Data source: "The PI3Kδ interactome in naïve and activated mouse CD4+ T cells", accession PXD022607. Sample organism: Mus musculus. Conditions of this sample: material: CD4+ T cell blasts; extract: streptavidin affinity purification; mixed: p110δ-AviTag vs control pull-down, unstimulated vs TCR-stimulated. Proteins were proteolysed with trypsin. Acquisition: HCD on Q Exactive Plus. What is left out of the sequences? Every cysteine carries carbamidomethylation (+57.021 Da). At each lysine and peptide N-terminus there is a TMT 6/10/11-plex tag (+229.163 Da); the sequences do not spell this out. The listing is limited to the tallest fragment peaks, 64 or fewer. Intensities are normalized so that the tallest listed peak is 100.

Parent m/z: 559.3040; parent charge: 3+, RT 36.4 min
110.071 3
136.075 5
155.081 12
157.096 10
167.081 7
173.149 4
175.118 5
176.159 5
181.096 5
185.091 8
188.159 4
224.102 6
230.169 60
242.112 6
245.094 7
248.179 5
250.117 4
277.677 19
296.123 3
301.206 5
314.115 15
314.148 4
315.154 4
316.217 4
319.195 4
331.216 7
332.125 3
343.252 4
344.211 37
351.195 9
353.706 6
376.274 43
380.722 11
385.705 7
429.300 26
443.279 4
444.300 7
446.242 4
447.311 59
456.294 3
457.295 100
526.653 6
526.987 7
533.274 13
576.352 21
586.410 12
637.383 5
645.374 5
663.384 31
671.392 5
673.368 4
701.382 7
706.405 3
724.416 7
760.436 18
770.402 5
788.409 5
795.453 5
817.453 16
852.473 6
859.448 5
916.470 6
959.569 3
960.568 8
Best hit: NIPM[Oxidation]SAGPSEAK [99%]
Modifications: oxidation on M4
Monoisotopic mass: 1674.9017 Da
Cleavages seen: 10 of 11
Source protein: Phosphatidylinositol 3,4,5-trisphosphate 5-phosphatase 1 (Inpp5d, Q9ES52)
Marked peaks: 376.274 is y1, 447.311 is y2, 576.352 is y3, 663.384 is y4, 760.436 is y5, 380.722 is y5++, 817.453 is y6, 344.211 is b1, 457.295 is b2, 701.382 is b4, 788.409 is b5, 859.448 is b6, 916.470 is b7, 645.374 is y4-H2O, 637.383 is b4-CH4SO, 724.416 is b5-CH4SO, 770.402 is b5-H2O, 795.453 is b6-CH4SO, 852.473 is b7-CH4SO, 316.217 is a1, 429.300 is a2, 155.081 is int GP, 157.096 is int PS-CO, 167.081 is int PS-H2O, 185.091 is int PS, 224.102 is int GPS-H2O, 242.112 is int GPS, 245.094 is int PM[Oxidation], 314.115 is int PM[Oxidation]S-H2O, 332.125 is int PM[Oxidation]S, 230.169 is tag ion